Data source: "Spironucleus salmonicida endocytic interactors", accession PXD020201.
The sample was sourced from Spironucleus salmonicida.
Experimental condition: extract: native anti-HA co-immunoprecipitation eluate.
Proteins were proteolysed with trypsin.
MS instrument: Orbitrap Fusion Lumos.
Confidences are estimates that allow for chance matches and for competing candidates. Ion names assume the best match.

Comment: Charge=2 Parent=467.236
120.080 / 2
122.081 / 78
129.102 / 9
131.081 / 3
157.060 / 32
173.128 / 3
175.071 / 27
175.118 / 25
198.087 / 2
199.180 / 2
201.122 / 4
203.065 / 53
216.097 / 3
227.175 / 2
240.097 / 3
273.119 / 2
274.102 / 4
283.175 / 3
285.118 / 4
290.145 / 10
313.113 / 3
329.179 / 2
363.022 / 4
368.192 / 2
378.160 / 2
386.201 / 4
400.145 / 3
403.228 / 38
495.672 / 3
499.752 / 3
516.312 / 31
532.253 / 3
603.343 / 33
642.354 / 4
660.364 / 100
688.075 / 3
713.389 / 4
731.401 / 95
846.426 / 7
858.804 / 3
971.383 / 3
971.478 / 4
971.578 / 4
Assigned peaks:
173.128	internal-SI-CO
175.071	a2
175.118	y1
198.087	internal-AGS-H2O
199.180	internal-IL-CO
201.122	internal-SI
203.065	b2
216.097	internal-AGS
227.175	internal-IL
273.119	y2-NH3
274.102	b3
290.145	y2
313.113	b4-H2O
329.179	internal-AGSI
386.201	y3-NH3
400.145	b5-H2O
403.228	y3
516.312	y4
603.343	y5
642.354	y6-H2O
660.364	y6
713.389	y7-H2O
731.401	y7
846.426	y8
ID: SDAGSILDR
Estimated probability: 99%
Alternative assignments: none found
Mods: none; Elemental formula: C37H64N12O16; Calculated monoisotopic mass: 932.4563 Da; Explained intensity: 73%; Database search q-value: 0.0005; Protein: SNF2 family chromodomain helicase-DNA-binding protein (SS50377_12970, V6M1F1); Protein's organism: Spironucleus salmonicida; Neutral mass: 932.457 Da; Order not fixed by the main ion series: none